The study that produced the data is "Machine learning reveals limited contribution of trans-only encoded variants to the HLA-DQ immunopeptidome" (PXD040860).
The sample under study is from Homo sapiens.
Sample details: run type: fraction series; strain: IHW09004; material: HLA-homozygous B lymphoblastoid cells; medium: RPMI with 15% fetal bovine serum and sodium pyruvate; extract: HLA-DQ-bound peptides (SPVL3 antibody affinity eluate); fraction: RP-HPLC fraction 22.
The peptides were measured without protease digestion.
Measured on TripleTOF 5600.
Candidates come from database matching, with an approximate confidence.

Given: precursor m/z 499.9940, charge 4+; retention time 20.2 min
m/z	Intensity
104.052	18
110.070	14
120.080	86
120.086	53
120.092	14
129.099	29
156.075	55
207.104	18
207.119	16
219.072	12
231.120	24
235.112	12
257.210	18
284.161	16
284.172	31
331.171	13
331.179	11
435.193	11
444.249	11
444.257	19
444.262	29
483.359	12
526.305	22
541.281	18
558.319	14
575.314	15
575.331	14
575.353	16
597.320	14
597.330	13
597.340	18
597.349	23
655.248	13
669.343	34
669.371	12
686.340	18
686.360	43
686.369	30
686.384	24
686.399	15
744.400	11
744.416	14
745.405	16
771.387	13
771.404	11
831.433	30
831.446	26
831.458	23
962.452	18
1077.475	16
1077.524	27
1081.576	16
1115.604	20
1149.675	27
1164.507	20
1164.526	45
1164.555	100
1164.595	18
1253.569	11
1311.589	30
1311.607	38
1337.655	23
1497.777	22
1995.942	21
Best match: KMALNQFSDMSFAEIKH
ID confidence: 99%
Lower-ranked matches: -
Calculated mass: 1995.9547 Da | Precursor mass error: -3.9 ppm | Bond coverage: 11 of 16 | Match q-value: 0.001 | Protein match: Pro-cathepsin H (CTSH, P09668) | Position in protein: 76-92 | Species: Homo sapiens | Order not shown by the fragments: K1-A3, N5-Q6, D9-M10, E14-I15
Matched peaks: 104.052 [Imm-M], 110.070 [Imm-H], 120.080 [Imm-F], 156.075 [y(1)], 284.172 [y(2)], 331.179 [b(3)], 444.262 [b(4)], 526.305 [y(4)], 541.281 [b(5)-NH3], 597.340 [y(5)], 669.343 [b(6)-NH3], 686.369 [b(6)], 744.400 [y(6)], 831.433 [y(7)], 1077.524 [y(9)], 1164.526 [y(10)], 1253.569 [b(11)], 1311.607 [y(11)]